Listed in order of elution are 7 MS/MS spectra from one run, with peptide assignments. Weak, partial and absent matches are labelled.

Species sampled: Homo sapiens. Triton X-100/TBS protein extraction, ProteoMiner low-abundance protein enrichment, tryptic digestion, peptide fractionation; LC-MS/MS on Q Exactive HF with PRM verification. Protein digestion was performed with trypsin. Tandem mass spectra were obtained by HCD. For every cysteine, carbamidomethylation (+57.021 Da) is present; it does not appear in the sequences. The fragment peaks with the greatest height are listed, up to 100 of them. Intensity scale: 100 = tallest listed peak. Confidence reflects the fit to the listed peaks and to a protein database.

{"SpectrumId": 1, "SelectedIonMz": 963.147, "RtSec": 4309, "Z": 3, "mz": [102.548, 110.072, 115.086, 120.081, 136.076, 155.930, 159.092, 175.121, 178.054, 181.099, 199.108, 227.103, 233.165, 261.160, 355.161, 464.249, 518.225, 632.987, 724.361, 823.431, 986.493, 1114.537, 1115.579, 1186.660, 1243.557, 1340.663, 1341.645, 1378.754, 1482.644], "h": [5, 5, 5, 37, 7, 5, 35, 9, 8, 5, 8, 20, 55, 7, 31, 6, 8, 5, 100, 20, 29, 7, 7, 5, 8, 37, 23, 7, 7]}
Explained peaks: {"175.121": "y1 +R", "464.249": "y4 +STT", "724.361": "y6 +PY", "823.431": "y7 +V", "986.493": "y8 +Y", "1114.537": "y9 +Q", "1340.663": "y11 +PE", "261.160": "b2 +FI", "233.165": "a2", "181.099": "int(TP-H2O)", "199.108": "int(TP)", "227.103": "int(PE)", "355.161": "int(PEQ)", "518.225": "int(PEQY)", "110.072": "imm. H", "120.081": "imm. F", "136.076": "imm. Y", "159.092": "imm. W"}
Ranking:
  FIWTNHKFNVTGTPEQYVPYSTTR isolated at M+1	probable
Chemical formula: C134H192N34O38

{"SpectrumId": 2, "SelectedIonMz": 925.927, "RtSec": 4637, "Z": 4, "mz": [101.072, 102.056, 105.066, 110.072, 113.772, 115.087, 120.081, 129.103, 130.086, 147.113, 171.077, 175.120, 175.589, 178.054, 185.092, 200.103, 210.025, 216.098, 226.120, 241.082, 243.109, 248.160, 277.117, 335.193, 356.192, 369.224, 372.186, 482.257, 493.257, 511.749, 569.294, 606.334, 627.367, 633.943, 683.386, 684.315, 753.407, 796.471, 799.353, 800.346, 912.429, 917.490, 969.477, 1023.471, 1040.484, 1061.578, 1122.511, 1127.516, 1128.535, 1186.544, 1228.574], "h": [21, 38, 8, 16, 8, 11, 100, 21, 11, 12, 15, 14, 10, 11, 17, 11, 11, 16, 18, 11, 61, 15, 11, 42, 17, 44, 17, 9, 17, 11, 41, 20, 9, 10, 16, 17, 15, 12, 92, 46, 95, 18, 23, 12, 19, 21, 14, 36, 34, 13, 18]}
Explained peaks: {"147.113": "y1 +K", "248.160": "y2 +T", "335.193": "y3 +S", "482.257": "y4 +F", "569.294": "y5 +S", "684.315": "y6 +D", "799.353": "y7 +D", "912.429": "y8 +I", "1040.484": "y9 +Q", "1127.516": "y10 +S", "1228.574": "y11 +T", "243.109": "b2 +NQ", "356.192": "b3 +I", "493.257": "b4 +H", "606.334": "b5 +L", "753.407": "b6 +F", "969.477": "b8 +SE", "1122.511": "b29+++", "129.103": "y1-H2O", "130.086": "y1-NH3", "1023.471": "y9-NH3", "511.749": "y9-H2O++", "216.098": "int(SQ)", "226.120": "int(PQ)", "277.117": "int(FE)", "101.072": "imm. Q", "102.056": "imm. E", "110.072": "imm. H", "120.081": "imm. F"}
Ranking:
  NQIHLFSEPQFQGHSQSFEETTSQIDDSFSTK isolated at M+1	probable
Chemical formula: C161H235N43O58

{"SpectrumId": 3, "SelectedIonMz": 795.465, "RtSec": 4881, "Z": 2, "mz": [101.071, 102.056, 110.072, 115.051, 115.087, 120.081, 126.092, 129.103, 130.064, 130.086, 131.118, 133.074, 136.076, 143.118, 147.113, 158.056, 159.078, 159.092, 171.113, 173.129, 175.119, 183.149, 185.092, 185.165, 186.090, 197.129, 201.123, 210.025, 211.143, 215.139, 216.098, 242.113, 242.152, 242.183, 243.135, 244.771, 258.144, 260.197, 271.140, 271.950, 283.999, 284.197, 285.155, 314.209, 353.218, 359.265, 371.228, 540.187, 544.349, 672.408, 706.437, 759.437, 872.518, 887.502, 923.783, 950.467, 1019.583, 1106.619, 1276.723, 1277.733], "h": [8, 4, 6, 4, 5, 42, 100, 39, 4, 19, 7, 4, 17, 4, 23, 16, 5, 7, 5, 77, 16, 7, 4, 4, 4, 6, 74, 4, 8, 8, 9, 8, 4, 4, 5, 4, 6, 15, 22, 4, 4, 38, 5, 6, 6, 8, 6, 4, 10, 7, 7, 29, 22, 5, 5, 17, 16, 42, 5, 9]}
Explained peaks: {"147.113": "y1 +K", "260.197": "y2 +L", "359.265": "y3 +V", "544.349": "y5 +GQ", "672.408": "y6 +Q", "759.437": "y7 +S", "872.518": "y8 +L", "1019.583": "y9 +F", "1106.619": "y10 +S", "1276.723": "y11 +K(ac)", "201.123": "b2 +TV", "314.209": "b3 +L", "129.103": "y1-H2O", "130.086": "y1-NH3", "173.129": "a2", "216.098": "int(SQ)", "258.144": "int(K(ac)S)", "284.197": "int(LK(ac))", "285.155": "int(GQV)", "353.218": "int(LK(ac)S-H2O)", "371.228": "int(LK(ac)S)", "101.071": "imm. Q", "120.081": "imm. F", "126.092": "imm. K(ac)-NH3", "143.118": "imm. K(ac)"}
Ranking:
  TVLK(ac)SFLSQGQVLK	probable
Chemical formula: C73H124N18O21

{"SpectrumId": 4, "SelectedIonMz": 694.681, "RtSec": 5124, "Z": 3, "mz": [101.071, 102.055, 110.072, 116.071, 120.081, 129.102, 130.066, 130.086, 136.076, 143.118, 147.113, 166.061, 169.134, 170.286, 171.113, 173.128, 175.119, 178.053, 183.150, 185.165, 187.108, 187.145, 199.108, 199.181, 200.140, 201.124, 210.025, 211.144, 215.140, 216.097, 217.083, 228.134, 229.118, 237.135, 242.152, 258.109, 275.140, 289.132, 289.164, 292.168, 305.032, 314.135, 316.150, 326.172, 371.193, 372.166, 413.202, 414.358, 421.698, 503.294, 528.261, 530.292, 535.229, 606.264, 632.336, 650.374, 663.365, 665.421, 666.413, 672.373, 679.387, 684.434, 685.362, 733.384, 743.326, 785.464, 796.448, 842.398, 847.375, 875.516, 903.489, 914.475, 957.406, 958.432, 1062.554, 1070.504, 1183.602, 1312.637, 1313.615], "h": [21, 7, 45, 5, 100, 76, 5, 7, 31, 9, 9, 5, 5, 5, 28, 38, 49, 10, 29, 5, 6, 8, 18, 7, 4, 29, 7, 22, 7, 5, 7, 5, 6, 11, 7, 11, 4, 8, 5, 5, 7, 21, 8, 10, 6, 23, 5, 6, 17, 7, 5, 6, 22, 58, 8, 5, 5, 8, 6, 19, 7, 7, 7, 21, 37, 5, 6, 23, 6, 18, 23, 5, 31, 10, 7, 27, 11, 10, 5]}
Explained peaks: {"175.119": "y1 +R", "535.229": "y4 +ACE", "606.264": "y5 +A", "743.326": "y6 +H", "372.166": "y6++", "842.398": "y7 +V", "421.698": "y7++", "957.406": "y8 +D", "1070.504": "y9 +L", "1183.602": "y10 +L", "1312.637": "y11 +E", "211.144": "b2 +LP", "528.261": "b5 +TDT", "183.150": "a2", "314.135": "int(PTD)", "371.193": "int(LQE)", "101.071": "imm. Q", "102.055": "imm. E", "110.072": "imm. H"}
Ranking:
  LPTDTLQELLDVHAACER isolated at M+1	favoured
  LPTDTLQ(deam)ELLDVHAACER	outside chance
Deamidation and a 13C precursor both add about 1 Da.

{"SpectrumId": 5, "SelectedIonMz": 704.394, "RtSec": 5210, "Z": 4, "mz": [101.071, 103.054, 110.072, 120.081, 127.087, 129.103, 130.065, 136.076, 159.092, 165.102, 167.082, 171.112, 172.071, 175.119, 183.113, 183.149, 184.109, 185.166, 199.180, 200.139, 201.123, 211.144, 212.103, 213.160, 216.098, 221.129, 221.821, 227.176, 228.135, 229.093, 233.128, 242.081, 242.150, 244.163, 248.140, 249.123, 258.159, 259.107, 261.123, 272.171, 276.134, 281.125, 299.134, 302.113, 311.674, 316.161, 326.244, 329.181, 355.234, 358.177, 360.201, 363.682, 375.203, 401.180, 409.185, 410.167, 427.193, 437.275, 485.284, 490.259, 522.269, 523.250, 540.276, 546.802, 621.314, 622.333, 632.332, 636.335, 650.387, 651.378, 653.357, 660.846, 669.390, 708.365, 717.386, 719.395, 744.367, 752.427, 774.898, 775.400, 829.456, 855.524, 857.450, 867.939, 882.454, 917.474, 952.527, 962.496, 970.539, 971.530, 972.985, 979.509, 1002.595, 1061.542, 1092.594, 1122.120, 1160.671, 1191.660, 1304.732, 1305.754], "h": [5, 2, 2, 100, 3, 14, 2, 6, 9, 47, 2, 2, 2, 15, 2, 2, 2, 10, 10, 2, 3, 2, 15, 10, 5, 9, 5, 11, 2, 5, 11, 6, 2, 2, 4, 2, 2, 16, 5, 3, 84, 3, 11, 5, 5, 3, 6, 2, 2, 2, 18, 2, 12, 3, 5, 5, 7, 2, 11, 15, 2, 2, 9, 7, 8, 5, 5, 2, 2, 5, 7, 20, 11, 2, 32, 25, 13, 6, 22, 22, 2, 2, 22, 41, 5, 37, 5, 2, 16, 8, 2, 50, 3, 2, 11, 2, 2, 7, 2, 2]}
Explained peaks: {"175.119": "y1 +R", "272.171": "y2 +P", "485.284": "y4 +NV", "311.674": "y5++ +H", "719.395": "y6 +P", "360.201": "y6++", "882.454": "y7 +Y", "979.509": "y8 +P", "490.259": "y8++", "1092.594": "y9 +I", "546.802": "y9++", "1191.660": "y10 +V", "1304.732": "y11 +I", "744.367": "b6", "857.450": "b7 +I", "970.539": "b8 +I", "120.081": "b2-H2O++", "363.682": "b6-H2O++", "952.527": "b8-H2O", "829.456": "a7", "281.125": "int(PNS-H2O)", "299.134": "int(PNS)", "326.244": "int(LIV)", "329.181": "int(SQL)", "355.234": "int(QLI)", "358.177": "int(PYP)", "427.193": "int(PNSQ)", "540.276": "int(PNSQL)", "653.357": "int(PNSQLI)", "101.071": "imm. Q", "110.072": "imm. H", "136.076": "imm. Y", "159.092": "imm. W"}
Ranking:
  KQEWTAIIPNSQLIVIPYPHNVPR isolated at M+1	probable
Chemical formula: C131H205N35O34

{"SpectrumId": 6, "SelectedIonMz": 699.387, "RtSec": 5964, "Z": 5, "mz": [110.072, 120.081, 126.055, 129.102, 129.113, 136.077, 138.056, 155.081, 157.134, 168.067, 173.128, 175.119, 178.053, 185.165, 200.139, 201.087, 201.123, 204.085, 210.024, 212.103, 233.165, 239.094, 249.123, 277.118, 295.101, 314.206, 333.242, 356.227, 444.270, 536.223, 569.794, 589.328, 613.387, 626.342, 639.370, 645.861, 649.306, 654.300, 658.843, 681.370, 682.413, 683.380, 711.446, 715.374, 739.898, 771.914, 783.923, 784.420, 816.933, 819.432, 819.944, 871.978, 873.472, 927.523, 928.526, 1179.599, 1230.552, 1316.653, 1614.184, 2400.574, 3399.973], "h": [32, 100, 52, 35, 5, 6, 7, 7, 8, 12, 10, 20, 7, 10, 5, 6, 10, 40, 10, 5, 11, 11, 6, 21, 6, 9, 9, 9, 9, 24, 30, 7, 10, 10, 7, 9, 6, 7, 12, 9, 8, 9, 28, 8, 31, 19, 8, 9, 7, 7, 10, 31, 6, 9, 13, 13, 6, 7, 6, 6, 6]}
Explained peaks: {"175.119": "y1 +R", "711.446": "y6", "927.523": "y8 +SE", "1179.599": "y10 +HD", "1316.653": "y11 +H", "658.843": "y11++", "715.374": "y12++ +I", "771.914": "y13++ +I", "871.978": "y15++ +SL", "928.526": "y16++ +I", "356.227": "b3 +KVQ", "589.328": "b11++", "645.861": "b12++ +L", "783.923": "b14++ +FE", "819.432": "b15++ +A", "819.944": "y14-NH3++", "173.128": "int(IS-CO)", "200.139": "int(AK)", "201.087": "int(EA)", "201.123": "int(IS)", "212.103": "int(PN)", "249.123": "int(FE-CO)", "277.118": "int(FE)", "314.206": "int(ISL)", "110.072": "imm. H", "120.081": "imm. F", "129.113": "imm. R", "784.420": "b14++ M+1"}
Ranking:
  KVQHSNAKNAVLFEAISLIIHHDSEPNLLVR	probable
Chemical formula: C156H254N46O45

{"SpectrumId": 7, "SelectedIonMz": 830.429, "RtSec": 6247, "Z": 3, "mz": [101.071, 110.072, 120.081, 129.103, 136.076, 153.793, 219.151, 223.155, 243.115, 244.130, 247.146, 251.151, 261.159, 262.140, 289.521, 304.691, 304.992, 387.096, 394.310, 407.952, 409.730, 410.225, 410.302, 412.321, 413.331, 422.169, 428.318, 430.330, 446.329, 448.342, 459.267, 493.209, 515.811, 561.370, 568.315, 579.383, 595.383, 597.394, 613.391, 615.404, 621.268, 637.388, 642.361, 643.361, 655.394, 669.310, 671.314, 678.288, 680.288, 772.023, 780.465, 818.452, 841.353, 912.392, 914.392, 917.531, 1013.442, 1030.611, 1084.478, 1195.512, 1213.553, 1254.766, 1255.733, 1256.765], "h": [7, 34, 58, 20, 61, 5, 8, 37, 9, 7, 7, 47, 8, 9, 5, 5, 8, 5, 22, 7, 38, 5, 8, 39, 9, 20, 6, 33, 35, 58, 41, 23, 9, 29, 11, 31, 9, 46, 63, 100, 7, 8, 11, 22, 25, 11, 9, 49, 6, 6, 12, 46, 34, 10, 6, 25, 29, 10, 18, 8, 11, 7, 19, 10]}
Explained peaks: {"262.140": "y2 +DK", "422.169": "y3 +C", "493.209": "y4 +A", "621.268": "y5 +Q", "678.288": "y6 +G", "841.353": "y7 +Y", "912.392": "y8 +A", "1013.442": "y9 +T", "1084.478": "y10 +A", "251.151": "b2 +HL", "655.394": "b6", "818.452": "b7 +Y", "409.730": "b7++", "917.531": "b8 +V", "459.267": "b8++", "1030.611": "b9 +L", "515.811": "b9++", "129.103": "y1-H2O", "244.130": "y2-H2O", "1195.512": "y11-NH3", "637.388": "b6-H2O", "223.155": "a2", "219.151": "int(FV-CO)", "247.146": "int(FV)", "261.159": "int(LF)", "568.315": "int(PPPLY)", "101.071": "imm. Q", "110.072": "imm. H", "120.081": "imm. F", "136.076": "imm. Y"}
Ranking:
  HLPPPLYVLFVQATAYGQACDK isolated at M+1	probable
Chemical formula: C116H174N28O31S